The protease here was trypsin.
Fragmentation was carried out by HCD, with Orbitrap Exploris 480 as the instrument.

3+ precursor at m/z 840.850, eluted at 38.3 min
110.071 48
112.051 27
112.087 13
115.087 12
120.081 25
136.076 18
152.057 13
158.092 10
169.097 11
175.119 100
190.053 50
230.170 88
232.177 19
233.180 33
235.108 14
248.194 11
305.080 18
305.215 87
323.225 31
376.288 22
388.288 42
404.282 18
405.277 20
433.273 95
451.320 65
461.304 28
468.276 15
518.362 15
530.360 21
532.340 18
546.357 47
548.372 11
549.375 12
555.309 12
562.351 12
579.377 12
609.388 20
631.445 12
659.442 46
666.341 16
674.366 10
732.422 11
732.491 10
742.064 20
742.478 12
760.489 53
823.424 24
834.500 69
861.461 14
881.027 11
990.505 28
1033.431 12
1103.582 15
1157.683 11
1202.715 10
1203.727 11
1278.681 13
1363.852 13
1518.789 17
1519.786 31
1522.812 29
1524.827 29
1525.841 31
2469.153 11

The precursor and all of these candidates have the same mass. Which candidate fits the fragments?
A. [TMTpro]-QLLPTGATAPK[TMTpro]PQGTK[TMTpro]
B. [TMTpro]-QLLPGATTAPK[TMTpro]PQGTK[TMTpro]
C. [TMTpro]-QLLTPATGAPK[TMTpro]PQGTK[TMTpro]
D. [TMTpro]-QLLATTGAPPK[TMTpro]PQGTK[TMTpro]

Answer C: [TMTpro]-QLLTPATGAPK[TMTpro]PQGTK[TMTpro].

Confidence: 0.99
What each peak is: {"451.320": "y1", "609.388": "y3", "834.500": "y5", "1363.852": "y7", "881.027": "y12^2+", "433.273": "b1", "546.357": "b2", "659.442": "b3", "760.489": "b4", "1157.683": "b9", "742.478": "b4-18", "405.277": "a1", "518.362": "a2", "631.445": "a3", "732.491": "a4", "305.215": "intact tag"}